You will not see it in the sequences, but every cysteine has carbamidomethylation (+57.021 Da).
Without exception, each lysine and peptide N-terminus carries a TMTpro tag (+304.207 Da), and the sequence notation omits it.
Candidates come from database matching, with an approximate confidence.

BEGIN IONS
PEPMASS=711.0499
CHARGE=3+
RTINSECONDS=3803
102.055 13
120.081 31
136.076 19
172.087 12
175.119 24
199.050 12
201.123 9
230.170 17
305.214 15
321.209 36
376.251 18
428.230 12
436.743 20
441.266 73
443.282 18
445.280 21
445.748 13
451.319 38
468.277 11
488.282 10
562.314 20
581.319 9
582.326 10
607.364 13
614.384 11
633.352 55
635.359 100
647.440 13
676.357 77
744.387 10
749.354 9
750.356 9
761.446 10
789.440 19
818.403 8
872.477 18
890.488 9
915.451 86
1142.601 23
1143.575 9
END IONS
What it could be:
* AGENITVNLPNSEEAIR | 99%
Chemical formula: C84[13C]7H152N24[15N]2O32 | Calculated monoisotopic mass: 2130.1242 Da | Precursor error: +1.7 ppm | Cleavages seen: 9 of 16 | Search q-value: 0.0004
Ion assignments: 102.055 (E immonium); 175.119 (y1); 305.214 (intact tag); 376.251 (b1); 488.282 (y4); 562.314 (b3); 676.357 (b4); 761.446 (a5); 789.440 (b5); 818.403 (y7); 872.477 (b6-H2O); 890.488 (b6); 915.451 (y8)

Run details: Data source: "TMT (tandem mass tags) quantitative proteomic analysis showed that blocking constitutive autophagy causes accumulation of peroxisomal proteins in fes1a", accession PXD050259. Sampled organism(s): Arabidopsis thaliana. Recorded for this sample: material: seedlings; medium: MS solid medium. Cleavage enzyme: trypsin. MS/MS on Q Exactive HF, fragmentation by HCD.